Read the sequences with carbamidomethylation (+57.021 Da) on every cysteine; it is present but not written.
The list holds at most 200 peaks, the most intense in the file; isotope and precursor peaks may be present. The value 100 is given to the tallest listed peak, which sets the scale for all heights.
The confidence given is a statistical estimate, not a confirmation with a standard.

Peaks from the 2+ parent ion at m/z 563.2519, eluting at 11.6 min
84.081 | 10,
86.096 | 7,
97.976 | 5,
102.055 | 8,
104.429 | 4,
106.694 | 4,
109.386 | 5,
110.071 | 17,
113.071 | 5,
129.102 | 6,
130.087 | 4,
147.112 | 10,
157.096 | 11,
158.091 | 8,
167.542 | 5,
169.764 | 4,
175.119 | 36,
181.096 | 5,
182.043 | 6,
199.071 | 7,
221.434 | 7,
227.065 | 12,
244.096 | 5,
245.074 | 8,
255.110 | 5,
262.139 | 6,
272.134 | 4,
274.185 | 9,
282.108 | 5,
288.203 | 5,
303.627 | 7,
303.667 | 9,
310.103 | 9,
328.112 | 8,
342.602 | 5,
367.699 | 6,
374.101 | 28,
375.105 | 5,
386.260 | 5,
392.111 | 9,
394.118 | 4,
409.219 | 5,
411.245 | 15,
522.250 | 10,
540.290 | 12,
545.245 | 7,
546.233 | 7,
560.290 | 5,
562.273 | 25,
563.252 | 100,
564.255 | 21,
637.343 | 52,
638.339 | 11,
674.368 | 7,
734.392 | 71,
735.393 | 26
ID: EDM(ox)PPEHVR 0.99
Chemical formula: C46H72N14O17S
Explained intensity: 62%
Backbone bonds with an ion: 7 of 8
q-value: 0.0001
Protein's organism: Homo sapiens
Order not shown by the fragments: E1-D2
Fragment annotation:
y1 +R 175.119
y2 +V 274.185
y3 +H 411.245
y4 +E 540.290
y5 +P 637.343
y6 +P 734.392
y6²⁺ 367.699
b2 +ED 245.074
b3 +M(ox) 392.111
y1-NH3 158.091
y4-NH3²⁺ 262.139
b2-H2O 227.065
b3-CH4SO 328.112
b3-H2O 374.101
a1 102.055
precursor²⁺ 563.252
immonium H 110.071
b3-H2O M+1 375.105
y6 M+1 735.393

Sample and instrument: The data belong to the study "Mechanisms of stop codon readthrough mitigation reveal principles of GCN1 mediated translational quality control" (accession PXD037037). The study's record names Caenorhabditis elegans and Homo sapiens. Cleavage enzyme: trypsin. Measured on Q Exactive HF (HCD).